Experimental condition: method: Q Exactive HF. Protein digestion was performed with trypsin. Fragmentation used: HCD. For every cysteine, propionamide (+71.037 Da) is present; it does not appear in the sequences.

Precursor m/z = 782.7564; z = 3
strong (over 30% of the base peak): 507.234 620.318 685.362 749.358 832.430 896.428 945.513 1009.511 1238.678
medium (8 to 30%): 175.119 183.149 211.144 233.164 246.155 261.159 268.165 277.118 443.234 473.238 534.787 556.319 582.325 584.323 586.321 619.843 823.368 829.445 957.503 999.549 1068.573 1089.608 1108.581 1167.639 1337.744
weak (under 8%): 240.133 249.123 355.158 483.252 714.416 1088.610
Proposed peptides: {"GLPLFDIKDPAAVLFEINM(+15.99)AR": 0.50, "GLPLFDLKDPAAVLFEINM(+15.99)AR": 0.50}
Precursor neutral mass: 2345.247 Da
Explained peaks for the leading candidate: y1 (175.119), LP-CO internal (183.149), LP internal (211.144), LF-CO internal (233.164), PAA internal (240.133), y2 (246.155), FE-CO internal (249.123), LF internal (261.159), b3 (268.165), FE internal (277.118), DPAA internal (355.158), y4-CH4SO (443.234), PLFD internal (473.238), y4 (507.234), y5-CH4SO (556.319), b11²⁺ (584.323), PLFDI internal (586.321), b12²⁺ (619.843), y5 (620.318), y6-CH4SO (685.362), PLFDIK internal (714.416), y6 (749.358), y7-CH4SO (832.430), y7 (896.428), y8-CH4SO (945.513), b9 (999.549), y8 (1009.511), y9 (1108.581), b11 (1167.639), b12 (1238.678), b13 (1337.744)